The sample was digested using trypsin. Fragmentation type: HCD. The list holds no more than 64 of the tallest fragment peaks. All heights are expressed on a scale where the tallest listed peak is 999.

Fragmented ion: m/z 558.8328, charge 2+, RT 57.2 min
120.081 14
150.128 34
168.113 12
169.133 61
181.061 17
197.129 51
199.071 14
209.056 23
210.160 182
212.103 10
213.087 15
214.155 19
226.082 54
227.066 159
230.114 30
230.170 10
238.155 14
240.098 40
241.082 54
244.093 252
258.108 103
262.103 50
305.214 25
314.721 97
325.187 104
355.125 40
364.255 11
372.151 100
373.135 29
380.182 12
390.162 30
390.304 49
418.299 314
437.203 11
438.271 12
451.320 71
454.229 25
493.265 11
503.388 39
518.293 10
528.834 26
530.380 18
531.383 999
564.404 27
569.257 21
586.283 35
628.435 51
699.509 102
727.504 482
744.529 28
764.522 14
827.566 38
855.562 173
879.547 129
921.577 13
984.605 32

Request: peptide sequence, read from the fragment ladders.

The precursor ion at m/z 558.8328 carries charge 2+, so its neutral mass is 1115.651 Da.

With water plus a proton (19.018) as the starting point, the y ladder from the C-terminus reads:
y2 262.103: +243.085 = perhaps D + Q, or E + N, or G + W (order unknown)
y3 390.162: +128.059 = Q
y5 586.283: +196.121 = perhaps P + V (order unknown)
Interval from the last y ion to the full peptide (MH+): 530.38 = perhaps L/I + L/I, after taking off the terminal +304.21

The b ions, taken from the N-terminus, build up from a proton (1.007):
b1 418.299: +417.292 = L/I with the terminal +304.21
b2 531.383: +113.084 = L/I
b3 628.435: +97.052 = P
b4 727.504: +99.069 = V
b5 855.562: +128.058 = Q
b6 984.605: +129.043 = E
Whole peptide (MH+, less water) minus the last b ion: 114.04 = N

The spectrum is assigned to (+304.21)-LLPVQEN, calculated mass 1115.651 Da. The masses do not tell L from I, so that choice is not read from the ladders.

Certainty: firm, 99%
Assignments: {"y2 +EN": 262.103, "y3 +Q": 390.162, "y5 +PV": 586.283, "b1 +(+304.21)-L": 418.299, "b2 +L": 531.383, "b3 +P": 628.435, "b4 +V": 727.504, "b5 +Q": 855.562, "b6 +E": 984.605, "y2-H2O": 244.093, "y3-H2O": 372.151, "y3-NH3": 373.135, "y5-NH3": 569.257, "a1": 390.304, "a2": 503.388, "a4": 699.509, "a5": 827.566, "int. PV-CO": 169.133, "int. PV": 197.129, "int. QE-CO": 230.114, "int. QE-H2O": 240.098, "int. QE": 258.108, "int. PVQ": 325.187, "int. LPVQ": 438.271, "int. PVQE": 454.229, "intact tag": 305.214}